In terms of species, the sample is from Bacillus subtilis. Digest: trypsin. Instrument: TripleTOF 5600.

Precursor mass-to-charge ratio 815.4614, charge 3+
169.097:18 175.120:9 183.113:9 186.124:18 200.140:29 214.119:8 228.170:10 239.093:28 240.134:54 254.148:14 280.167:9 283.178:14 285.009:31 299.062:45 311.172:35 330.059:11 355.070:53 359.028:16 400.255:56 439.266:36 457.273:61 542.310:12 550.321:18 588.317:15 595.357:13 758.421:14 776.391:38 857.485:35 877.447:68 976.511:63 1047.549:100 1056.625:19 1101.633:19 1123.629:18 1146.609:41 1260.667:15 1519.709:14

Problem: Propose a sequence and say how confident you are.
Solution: AKPAAAKGVYVKNVAVTSTMGPGVK (99%)

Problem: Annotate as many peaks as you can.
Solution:
- 169.097: internal PA
- 183.113: b2-17
- 186.124: internal KG
- 200.140: b2
- 214.119: internal NV
- 228.170: y2-18
- 240.134: internal PAA
- 254.148: internal PGV
- 280.167: b3-17
- 311.172: internal PAAA
- 400.255: y4
- 439.266: b5
- 457.273: y5
- 588.317: y6
- 776.391: y8
- 877.447: y9
- 976.511: y10
- 1047.549: y11
- 1056.625: b11
- 1146.609: y12
- 1260.667: y13

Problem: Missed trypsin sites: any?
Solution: 2 found, after K7 and K12.

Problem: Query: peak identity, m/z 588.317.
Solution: At m/z 588.317: y6, corresponding to the last 6 residues (MGPGVK), charge 1+.

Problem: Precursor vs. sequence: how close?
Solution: With a calculated m/z of 815.4613, the error comes to +0.1 ppm.